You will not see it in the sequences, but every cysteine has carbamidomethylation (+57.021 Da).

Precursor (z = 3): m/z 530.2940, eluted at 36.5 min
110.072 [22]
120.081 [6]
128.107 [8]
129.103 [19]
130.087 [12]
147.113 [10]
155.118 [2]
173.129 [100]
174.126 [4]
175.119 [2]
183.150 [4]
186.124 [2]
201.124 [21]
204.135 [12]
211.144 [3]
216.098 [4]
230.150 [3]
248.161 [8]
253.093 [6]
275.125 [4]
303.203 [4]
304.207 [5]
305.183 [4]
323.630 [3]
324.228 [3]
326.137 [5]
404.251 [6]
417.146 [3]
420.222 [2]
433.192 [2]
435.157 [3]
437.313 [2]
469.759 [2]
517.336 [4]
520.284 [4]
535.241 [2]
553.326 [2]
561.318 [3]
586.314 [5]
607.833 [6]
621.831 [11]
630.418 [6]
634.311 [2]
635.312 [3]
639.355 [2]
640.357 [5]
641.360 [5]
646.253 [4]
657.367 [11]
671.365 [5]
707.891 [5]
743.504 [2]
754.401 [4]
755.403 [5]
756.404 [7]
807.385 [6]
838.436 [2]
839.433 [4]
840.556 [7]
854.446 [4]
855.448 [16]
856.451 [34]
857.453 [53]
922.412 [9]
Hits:
1) RGQCVRPLFGAVTK (90%)
Mods: only the fixed ones
Elemental formula: C69H117N23O18S
Precursor error: -4.1 ppm
Intensity explained: 20%
Backbone bonds with an ion: 5 of 13
Protein: Fibrillin-1 (fbn1, A0A8P4KN02)
Organism: Dicentrarchus labrax
Fragment assignments:
201.12	y4-NH3++
129.10	y1-H2O
130.09	y1-NH3
621.83	b11++
147.11	y1
248.16	y2
120.08	Imm-F
586.31	b10++
671.37	b12++
707.89	y13-H2O++
854.45	b7
230.15	y2-H2O

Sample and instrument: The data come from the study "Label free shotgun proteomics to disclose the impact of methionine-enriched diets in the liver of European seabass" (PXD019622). Organism: Dicentrarchus labrax. Sample details: material: liver; time: 85 days of feeding. Cleavage enzyme: trypsin. What were the spectra measured on? Q Exactive.